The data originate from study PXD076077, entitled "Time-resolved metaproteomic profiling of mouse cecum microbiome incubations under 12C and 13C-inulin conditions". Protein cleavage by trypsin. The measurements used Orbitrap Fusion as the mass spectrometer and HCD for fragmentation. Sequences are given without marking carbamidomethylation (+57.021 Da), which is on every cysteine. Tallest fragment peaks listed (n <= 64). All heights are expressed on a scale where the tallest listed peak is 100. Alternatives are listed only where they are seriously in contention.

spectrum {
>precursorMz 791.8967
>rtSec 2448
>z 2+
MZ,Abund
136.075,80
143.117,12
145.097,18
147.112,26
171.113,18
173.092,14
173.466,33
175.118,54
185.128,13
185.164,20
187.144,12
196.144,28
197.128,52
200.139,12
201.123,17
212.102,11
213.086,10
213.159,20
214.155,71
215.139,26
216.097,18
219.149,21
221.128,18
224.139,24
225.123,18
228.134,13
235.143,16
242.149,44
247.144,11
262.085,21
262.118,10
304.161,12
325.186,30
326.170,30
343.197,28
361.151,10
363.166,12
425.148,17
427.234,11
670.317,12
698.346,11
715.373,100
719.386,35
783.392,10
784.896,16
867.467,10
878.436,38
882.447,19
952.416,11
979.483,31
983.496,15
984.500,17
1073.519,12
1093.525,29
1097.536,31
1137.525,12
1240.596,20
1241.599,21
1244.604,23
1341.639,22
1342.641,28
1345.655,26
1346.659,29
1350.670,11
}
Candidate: QLTFNTYPTNVER
Probability: 99%
Could also be: none in contention
Formula: C70H107N19O23 | Monoisotopic mass: 1581.7787 Da | Precursor mass error: +0.1 ppm | Matched intensity: 55% | Bond coverage: 8 of 12 | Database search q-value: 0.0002 | Observed mass: 1581.779 Da | Order taken from the database: Q1-L2, P8-V11
Marked peaks: {"y6": 715.37, "imm Y": 136.08, "a2": 214.16, "y1": 175.12, "int LT-H2O": 197.13, "b2": 242.15, "y7": 878.44, "y8": 979.48, "b3-H2O": 325.19, "b3-NH3": 326.17, "y9": 1093.53, "y11+i": 1342.64, "b3": 343.20, "int LT": 215.14, "b2-H2O": 224.14, "y11": 1341.64, "y10+i": 1241.60, "y10": 1240.60, "b2-NH3": 225.12, "int NT": 216.10, "y2": 304.16, "int TFN": 363.17, "int LT-CO": 187.14, "y6-NH3": 698.35, "int FN": 262.12}